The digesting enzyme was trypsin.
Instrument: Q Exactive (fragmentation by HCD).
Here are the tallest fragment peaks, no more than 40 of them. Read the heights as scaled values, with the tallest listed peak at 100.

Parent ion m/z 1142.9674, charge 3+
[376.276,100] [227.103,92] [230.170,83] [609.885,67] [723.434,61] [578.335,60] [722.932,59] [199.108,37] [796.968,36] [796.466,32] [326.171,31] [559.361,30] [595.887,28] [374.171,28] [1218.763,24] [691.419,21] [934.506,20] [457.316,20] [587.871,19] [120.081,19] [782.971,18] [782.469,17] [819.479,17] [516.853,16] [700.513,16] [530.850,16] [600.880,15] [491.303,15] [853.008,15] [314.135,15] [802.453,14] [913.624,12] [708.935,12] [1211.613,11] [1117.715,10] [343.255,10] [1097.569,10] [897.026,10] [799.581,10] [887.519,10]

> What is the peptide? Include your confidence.
[TMT6plex]-LK[TMT6plex]VNFGTPEFLSPEVVNYDQISDK[TMT6plex] (confidence 99%)

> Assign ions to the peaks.
imm(F) 120.081, internal TP 199.108, internal PE 227.103, tag ion 230.170, internal SPE 314.135, internal PEV 326.171, b1 343.255, internal PEF 374.171, y1 376.276, b4++ 457.316, y2 491.303, b5++ 530.850, b6++ 559.361, y3 578.335, b7-H2O++ 600.880, b7++ 609.885, y4 691.419, b2 700.513, b9++ 722.932, b9++ M+1 723.434, b10++ 796.466, b10++ M+1 796.968, b3 799.581, y5-NH3 802.453, y5 819.479, b11++ 853.008, b12-H2O++ 887.519, b4 913.624, y6 934.506, y7 1097.569, b6 1117.715, y8 1211.613, b7 1218.763

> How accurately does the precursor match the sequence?
Calculated m/z: 1142.9636; error: +3.3 ppm.